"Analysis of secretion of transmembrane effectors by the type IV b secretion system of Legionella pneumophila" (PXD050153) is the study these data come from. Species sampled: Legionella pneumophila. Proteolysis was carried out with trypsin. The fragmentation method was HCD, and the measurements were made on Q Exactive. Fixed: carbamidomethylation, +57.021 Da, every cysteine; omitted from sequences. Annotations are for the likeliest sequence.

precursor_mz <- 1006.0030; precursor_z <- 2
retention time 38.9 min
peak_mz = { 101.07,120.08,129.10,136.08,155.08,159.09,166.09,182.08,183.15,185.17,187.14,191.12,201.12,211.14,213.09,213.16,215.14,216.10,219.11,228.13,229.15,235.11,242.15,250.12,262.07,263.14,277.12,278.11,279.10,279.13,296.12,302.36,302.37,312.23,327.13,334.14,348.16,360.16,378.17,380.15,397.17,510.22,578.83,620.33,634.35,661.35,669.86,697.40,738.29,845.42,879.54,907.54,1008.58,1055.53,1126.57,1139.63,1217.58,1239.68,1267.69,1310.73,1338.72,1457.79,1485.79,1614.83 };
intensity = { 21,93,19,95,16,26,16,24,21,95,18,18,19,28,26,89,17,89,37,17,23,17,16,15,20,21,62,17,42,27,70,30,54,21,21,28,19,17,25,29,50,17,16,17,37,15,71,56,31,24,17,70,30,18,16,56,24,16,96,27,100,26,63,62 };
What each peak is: y1 182.08, y2 296.12, y3 397.17, b2 213.16, b3 312.23, b6 697.40, b8 907.54, b9 1008.58, b10 1139.63, b11 1267.69, b11 2+ 634.35, b12 1338.72, b12 2+ 669.86, b13 1485.79, b14 1614.83, y2-H2O 278.11, y2-NH3 279.10, y3-NH3 380.15, b12-NH3 2+ 661.35, a2 185.17, a8 879.54, a11 1239.68, a12 1310.73, a13 1457.79, internal-PI-CO 183.15, internal-IT-CO 187.14, internal-AF-CO 191.12, internal-PI 211.14, internal-IT 215.14, internal-TN 216.10, internal-AF 219.11, internal-FE 277.12, internal-AFE 348.16, internal-FET-H2O 360.16, internal-FET 378.17, imm(Q) 101.07, imm(F) 120.08, imm(Y) 136.08
Plausible peptides:
  VIVNDRPITMQAFETNY	near certain, 99%
Modifications: none
Formula: C89H139N23O28S
Monoisotopic mass: 2009.9881 Da
Error: +1.7 ppm
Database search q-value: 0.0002
Organism: Legionella pneumophila
Peptide ends: one end was not made by the enzyme
Residues whose order the peaks leave open: V1-I2, N4-R6, P7-I8